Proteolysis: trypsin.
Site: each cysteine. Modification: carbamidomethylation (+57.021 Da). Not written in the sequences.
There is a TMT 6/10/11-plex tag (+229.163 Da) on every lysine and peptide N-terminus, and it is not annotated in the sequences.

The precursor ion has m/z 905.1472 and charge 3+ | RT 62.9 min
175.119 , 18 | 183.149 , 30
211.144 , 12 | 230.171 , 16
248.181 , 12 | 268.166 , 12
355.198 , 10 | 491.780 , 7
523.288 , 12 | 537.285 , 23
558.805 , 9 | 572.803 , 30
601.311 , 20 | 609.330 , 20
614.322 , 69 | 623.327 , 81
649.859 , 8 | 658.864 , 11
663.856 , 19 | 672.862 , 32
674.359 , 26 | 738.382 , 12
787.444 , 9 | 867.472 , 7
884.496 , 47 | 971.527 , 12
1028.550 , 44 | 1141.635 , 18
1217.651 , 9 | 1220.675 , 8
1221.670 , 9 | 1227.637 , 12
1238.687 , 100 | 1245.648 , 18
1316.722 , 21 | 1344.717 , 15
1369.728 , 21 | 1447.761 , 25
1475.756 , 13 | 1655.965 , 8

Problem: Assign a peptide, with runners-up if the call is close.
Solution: RLEEVGCATVMPLGSPIGSGQGIR
Confidence in the match: secure

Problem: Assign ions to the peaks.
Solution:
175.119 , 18 y1 | 183.149 , 30 int. PL-CO
211.144 , 12 int. PL | 230.171 , 16 tag ion
248.181 , 12 ? | 268.166 , 12 int. PLG
355.198 , 10 int. PLGS | 491.780 , 7 ?
523.288 , 12 ? | 537.285 , 23 b7 2+
558.805 , 9 ? | 572.803 , 30 b8 2+
601.311 , 20 ? | 609.330 , 20 ?
614.322 , 69 b9-H2O 2+ | 623.327 , 81 b9 2+
649.859 , 8 ? | 658.864 , 11 ?
663.856 , 19 b10-H2O 2+ | 672.862 , 32 b10 2+
674.359 , 26 y7 | 738.382 , 12 b11 2+
787.444 , 9 y8 | 867.472 , 7 y9-NH3
884.496 , 47 y9 | 971.527 , 12 y10
1028.550 , 44 y11 | 1141.635 , 18 y12
1217.651 , 9 a9 | 1220.675 , 8 y13-H2O
1221.670 , 9 y13-NH3 | 1227.637 , 12 b9-H2O
1238.687 , 100 y13 | 1245.648 , 18 b9
1316.722 , 21 a10 | 1344.717 , 15 b10
1369.728 , 21 y14 | 1447.761 , 25 a11
1475.756 , 13 b11 | 1655.965 , 8 ?

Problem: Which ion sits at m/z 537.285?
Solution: m/z 537.285, ion b7 2+, the first 7 residues (RLEEVGC), charge 2+.

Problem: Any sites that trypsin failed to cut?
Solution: Yes: after R1 (1 in all).

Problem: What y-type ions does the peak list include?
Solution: y1, y7, y8, y9, y10, y11, y12, y13 and y14.